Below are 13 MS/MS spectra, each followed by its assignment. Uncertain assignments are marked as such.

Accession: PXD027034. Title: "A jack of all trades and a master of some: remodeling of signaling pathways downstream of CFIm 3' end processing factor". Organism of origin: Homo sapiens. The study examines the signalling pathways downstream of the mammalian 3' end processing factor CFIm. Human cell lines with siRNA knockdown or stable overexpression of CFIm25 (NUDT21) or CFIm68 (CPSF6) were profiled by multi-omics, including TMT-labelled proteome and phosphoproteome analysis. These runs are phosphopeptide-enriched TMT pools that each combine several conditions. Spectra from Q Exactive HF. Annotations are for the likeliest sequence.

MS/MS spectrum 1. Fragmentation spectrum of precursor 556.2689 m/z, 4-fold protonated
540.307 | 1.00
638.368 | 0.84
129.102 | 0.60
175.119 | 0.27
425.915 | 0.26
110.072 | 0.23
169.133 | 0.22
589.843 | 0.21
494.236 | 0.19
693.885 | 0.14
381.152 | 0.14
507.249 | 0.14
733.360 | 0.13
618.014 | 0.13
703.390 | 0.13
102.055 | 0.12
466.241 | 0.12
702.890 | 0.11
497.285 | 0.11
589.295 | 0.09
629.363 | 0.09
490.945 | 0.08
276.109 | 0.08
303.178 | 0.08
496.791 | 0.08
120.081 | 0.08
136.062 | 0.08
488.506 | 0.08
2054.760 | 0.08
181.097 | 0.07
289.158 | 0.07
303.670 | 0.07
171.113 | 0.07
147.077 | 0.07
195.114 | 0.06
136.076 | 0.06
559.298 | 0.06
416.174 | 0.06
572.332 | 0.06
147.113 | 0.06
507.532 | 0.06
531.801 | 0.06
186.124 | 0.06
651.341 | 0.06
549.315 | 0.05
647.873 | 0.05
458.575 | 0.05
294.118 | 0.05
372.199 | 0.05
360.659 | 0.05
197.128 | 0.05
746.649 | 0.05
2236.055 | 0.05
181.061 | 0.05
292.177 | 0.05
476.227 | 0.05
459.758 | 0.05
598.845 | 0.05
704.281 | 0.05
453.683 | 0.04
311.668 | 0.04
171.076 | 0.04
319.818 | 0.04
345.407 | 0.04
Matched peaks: 102.055: Imm-E, 110.072: Imm-H, 169.133: internal PV-CO, 175.119: y1, 197.128: internal PV, 294.118: b3-H3PO4, 303.178: y2, 311.668: b6-H3PO4^2, 360.659: b6^2, 372.199: y3-H3PO4, 381.152: b4-H3PO4, 416.174: b7-H2O^2, 458.575: y11^3, 494.236: b5-H3PO4, 496.791: y8-H3PO4^2, 540.307: y9-H3PO4^2, 589.295: y9^2, 589.843: y10-H3PO4^2, 638.368: y11-H3PO4^2, 702.890: y12-H3PO4^2, 703.390: y12-H3PO4^2+i
Peptide: SS(ph)HSIKEPVSTLHRLS(ph)QR
Estimated confidence: very low
Also possible: S(ph)SHSIKEPVSTLHRLS(ph)QR [very low]; SSHS(ph)IKEPVSTLHRLS(ph)QR [very low]; S(ph)SHSIKEPVST(ph)LHRLSQR [very low]
The doubt is over which residue is modified.

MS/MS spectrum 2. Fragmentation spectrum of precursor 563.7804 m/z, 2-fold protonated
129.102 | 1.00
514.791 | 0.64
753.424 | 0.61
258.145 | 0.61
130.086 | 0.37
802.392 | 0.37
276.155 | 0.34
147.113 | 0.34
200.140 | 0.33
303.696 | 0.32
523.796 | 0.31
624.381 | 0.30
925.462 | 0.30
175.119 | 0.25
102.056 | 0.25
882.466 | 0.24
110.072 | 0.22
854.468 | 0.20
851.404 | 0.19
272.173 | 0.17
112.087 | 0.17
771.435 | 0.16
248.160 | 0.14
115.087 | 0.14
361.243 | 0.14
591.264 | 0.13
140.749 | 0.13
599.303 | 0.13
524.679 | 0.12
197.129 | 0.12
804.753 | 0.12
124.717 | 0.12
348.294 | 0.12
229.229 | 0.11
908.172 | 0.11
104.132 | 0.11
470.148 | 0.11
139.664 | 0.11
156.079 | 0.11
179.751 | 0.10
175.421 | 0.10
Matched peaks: no ion series assigned
Peptide: unknown

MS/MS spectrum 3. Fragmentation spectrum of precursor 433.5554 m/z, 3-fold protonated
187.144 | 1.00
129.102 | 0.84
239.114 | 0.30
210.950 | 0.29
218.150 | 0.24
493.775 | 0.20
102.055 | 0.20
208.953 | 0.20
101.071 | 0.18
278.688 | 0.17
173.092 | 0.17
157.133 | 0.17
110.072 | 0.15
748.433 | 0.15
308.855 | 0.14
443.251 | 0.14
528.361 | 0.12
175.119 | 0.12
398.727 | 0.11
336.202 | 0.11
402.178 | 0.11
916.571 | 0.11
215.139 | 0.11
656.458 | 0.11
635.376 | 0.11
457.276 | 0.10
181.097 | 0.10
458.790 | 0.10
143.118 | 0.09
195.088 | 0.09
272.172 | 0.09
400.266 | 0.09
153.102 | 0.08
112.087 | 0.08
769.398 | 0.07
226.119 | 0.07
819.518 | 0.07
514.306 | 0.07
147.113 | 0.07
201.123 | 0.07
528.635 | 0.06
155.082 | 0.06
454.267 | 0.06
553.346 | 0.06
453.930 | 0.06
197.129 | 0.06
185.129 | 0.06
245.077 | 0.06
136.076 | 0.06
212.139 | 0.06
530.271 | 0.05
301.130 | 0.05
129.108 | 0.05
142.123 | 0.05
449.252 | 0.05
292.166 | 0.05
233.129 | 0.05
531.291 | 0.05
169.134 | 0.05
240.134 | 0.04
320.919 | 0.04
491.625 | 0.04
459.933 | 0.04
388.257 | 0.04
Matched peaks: 110.072: Imm-H, 136.076: Imm-Y, 187.144: a2, 197.129: b2-H2O, 201.123: y2-NH3, 215.139: b2, 218.150: y2, 388.257: y4, 402.178: internal THY, 443.251: y8-H3PO4^2, 457.276: y5-H3PO4, 493.775: y9-H3PO4^2, 530.271: internal THYK, 748.433: y7-H3PO4
Peptide: TLTHYKS(ph)AVKA
Estimated confidence: very high
PTMs: phosphorylation on S7
Precursor mass error: +0.9 ppm
Protein: Asparagine synthetase [glutamine-hydrolyzing] (ASNS, P08243)

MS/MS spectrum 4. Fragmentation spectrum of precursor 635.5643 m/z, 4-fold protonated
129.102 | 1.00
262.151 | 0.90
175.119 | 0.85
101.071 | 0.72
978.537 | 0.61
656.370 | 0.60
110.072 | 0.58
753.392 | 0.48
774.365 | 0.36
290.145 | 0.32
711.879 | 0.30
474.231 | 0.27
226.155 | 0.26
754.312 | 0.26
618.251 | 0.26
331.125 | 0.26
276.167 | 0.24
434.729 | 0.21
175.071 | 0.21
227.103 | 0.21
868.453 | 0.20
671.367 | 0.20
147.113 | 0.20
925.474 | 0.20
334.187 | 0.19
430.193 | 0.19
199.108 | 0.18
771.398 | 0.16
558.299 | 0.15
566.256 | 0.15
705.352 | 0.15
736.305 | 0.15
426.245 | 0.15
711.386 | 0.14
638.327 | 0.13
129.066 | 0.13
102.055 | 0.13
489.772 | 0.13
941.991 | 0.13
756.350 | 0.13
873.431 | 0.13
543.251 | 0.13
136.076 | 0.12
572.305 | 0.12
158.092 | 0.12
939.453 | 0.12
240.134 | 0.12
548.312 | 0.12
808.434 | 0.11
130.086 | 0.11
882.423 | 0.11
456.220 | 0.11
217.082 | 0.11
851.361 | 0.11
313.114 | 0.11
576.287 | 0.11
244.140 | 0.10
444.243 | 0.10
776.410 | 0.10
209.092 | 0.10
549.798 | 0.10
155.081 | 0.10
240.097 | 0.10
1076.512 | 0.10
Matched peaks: no ion series assigned
Peptide: no peptide assigned

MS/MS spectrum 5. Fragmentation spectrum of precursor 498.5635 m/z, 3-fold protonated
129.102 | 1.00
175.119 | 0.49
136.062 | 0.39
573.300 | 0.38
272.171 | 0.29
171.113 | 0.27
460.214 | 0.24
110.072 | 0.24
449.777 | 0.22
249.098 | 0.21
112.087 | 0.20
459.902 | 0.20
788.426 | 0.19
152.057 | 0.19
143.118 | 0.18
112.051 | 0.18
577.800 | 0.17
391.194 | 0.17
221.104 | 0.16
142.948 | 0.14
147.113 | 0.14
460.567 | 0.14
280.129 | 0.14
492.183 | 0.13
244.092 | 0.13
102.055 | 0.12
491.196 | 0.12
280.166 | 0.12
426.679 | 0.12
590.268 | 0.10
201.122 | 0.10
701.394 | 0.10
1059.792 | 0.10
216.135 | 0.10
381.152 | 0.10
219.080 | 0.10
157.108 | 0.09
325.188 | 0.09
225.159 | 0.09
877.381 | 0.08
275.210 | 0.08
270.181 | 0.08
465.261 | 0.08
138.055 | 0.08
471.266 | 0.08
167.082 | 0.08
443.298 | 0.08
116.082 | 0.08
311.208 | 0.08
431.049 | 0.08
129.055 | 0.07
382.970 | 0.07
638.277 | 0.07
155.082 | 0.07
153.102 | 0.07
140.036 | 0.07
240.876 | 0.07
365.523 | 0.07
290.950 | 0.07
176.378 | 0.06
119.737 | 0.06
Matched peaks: 102.055: Imm-E, 110.072: Imm-H, 112.087: Imm-R-NH3, 157.108: y1-H2O, 175.119: y1, 249.098: b2-NH3, 381.152: b3, 391.194: y3, 460.214: y4-H3PO4, 491.196: b4-H2O, 492.183: b4-NH3, 573.300: y5-H3PO4, 590.268: b5-H2O, 701.394: y6-H3PO4, 788.426: y7-H3PO4
Peptide: QHDQVSKIS(ph)SER
Estimated confidence: high
PTMs: phosphorylation on S9
Precursor mass error: +1.0 ppm
Protein: Ankycorbin (RAI14, Q9P0K7)

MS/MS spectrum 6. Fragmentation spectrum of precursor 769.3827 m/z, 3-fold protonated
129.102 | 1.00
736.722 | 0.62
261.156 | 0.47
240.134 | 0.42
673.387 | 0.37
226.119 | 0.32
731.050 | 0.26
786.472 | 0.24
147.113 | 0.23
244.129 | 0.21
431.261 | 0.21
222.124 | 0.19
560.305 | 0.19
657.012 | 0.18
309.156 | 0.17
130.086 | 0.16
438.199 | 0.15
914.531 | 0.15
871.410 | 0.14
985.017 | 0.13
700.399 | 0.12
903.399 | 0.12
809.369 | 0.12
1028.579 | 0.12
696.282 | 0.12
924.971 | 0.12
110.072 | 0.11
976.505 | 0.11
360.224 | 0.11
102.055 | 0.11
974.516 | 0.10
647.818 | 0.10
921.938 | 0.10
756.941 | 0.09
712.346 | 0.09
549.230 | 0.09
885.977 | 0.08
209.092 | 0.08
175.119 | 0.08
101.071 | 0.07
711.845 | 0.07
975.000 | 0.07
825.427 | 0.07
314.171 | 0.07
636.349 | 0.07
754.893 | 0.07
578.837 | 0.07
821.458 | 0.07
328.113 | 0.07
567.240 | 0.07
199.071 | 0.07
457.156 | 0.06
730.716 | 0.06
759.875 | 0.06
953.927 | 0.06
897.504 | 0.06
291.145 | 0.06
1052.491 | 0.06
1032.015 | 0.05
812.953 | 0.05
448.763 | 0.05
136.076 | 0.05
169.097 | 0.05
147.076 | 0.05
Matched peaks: no ion series assigned
Peptide: unidentified

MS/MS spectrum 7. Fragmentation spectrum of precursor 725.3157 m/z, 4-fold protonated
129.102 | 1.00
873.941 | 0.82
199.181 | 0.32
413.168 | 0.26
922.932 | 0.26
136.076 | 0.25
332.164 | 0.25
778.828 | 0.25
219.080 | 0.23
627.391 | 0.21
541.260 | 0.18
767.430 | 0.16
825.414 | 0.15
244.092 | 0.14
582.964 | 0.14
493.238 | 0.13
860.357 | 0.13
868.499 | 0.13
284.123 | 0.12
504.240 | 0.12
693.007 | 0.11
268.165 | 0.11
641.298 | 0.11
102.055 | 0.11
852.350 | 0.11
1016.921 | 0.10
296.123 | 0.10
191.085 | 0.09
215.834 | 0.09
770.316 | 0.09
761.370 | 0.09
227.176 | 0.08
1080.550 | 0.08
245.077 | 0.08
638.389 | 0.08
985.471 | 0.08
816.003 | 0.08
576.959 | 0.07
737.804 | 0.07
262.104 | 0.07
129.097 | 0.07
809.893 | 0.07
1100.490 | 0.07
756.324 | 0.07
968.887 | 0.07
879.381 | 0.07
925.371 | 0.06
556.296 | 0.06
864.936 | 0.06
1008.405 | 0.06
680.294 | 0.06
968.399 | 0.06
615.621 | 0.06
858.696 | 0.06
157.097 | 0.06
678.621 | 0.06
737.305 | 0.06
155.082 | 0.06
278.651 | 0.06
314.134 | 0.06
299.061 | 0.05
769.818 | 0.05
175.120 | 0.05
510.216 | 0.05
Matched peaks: no ion series assigned
Peptide: no confident match

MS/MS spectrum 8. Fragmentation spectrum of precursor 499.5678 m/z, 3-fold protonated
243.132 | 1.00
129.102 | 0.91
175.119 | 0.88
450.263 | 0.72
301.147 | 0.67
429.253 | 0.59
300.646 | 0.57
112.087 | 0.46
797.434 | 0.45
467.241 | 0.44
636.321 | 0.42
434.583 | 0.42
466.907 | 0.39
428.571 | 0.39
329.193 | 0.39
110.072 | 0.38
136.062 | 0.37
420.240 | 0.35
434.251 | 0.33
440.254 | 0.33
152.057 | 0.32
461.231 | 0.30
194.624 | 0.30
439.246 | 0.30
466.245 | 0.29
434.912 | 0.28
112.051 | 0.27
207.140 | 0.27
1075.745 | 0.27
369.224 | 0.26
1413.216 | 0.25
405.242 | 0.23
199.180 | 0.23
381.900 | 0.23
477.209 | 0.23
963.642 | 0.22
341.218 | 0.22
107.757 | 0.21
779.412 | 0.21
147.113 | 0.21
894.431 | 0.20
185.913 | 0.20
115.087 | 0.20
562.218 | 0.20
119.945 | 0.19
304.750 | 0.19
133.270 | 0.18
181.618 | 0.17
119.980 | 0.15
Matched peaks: no ion series assigned
Peptide: not identified

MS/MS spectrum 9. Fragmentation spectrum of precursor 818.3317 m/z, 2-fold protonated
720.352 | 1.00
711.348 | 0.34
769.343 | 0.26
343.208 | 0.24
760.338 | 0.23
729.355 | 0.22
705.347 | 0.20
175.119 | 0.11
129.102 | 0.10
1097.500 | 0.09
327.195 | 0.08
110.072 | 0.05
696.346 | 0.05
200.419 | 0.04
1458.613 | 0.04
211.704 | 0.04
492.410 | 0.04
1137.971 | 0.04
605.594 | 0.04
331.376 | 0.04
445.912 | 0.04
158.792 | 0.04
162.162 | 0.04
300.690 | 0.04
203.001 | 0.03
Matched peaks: no ion series assigned
Peptide: unassigned

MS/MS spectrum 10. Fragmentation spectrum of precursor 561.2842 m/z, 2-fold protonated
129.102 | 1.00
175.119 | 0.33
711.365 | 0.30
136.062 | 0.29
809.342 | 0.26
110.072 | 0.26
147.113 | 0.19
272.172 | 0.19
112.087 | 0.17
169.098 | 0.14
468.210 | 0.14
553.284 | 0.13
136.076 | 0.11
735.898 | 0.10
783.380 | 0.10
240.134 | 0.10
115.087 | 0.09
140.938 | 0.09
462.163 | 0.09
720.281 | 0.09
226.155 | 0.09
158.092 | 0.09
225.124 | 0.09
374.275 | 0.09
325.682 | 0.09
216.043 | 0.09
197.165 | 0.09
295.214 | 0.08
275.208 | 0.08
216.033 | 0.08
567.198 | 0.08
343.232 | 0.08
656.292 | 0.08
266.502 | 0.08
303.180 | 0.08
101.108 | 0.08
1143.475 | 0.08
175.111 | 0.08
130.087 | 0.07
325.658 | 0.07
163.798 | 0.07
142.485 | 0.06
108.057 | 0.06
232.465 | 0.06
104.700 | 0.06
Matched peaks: no ion series assigned
Peptide: unidentified

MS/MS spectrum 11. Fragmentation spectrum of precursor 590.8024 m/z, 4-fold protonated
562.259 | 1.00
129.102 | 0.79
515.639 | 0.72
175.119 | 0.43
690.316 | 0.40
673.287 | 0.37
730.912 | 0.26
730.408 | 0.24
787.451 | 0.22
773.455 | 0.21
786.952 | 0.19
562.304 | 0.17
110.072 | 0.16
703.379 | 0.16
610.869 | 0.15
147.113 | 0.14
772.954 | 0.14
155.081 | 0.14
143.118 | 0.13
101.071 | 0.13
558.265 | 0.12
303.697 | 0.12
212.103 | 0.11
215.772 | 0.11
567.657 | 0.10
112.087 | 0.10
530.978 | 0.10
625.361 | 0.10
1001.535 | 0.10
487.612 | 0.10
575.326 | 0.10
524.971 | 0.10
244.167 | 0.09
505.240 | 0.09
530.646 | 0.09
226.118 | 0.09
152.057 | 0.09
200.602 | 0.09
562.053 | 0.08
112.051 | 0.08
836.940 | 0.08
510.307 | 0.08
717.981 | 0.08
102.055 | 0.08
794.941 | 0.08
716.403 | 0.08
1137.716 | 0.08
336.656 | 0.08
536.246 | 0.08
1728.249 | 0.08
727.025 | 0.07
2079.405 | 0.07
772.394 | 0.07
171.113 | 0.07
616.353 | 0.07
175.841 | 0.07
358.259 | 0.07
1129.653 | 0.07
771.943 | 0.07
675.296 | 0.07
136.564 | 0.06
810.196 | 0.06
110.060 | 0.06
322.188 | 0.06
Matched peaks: no ion series assigned
Peptide: not identified

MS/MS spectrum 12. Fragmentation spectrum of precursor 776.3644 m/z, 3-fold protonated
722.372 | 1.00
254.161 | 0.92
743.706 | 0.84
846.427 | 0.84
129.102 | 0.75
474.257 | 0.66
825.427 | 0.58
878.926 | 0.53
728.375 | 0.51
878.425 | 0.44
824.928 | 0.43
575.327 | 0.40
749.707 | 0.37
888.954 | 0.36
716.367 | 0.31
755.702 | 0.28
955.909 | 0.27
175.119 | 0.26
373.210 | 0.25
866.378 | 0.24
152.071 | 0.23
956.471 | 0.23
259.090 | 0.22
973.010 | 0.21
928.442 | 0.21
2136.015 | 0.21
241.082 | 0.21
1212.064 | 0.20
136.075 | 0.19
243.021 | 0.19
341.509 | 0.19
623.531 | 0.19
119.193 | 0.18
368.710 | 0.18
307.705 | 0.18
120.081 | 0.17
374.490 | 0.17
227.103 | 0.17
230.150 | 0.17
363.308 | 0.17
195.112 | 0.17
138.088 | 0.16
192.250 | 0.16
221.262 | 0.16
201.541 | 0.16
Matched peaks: no ion series assigned
Peptide: unassigned

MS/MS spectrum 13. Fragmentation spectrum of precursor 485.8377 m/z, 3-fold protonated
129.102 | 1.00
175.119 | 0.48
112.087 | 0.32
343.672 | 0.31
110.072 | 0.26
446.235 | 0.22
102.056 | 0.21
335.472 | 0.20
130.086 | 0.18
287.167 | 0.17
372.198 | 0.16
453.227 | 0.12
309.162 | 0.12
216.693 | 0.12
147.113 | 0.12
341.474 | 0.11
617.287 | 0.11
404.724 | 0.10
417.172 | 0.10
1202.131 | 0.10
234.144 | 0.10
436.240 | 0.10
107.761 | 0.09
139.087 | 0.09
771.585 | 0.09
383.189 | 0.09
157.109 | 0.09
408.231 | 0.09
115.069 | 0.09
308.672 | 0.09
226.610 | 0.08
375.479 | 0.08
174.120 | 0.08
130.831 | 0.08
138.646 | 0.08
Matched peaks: no ion series assigned
Peptide: unidentified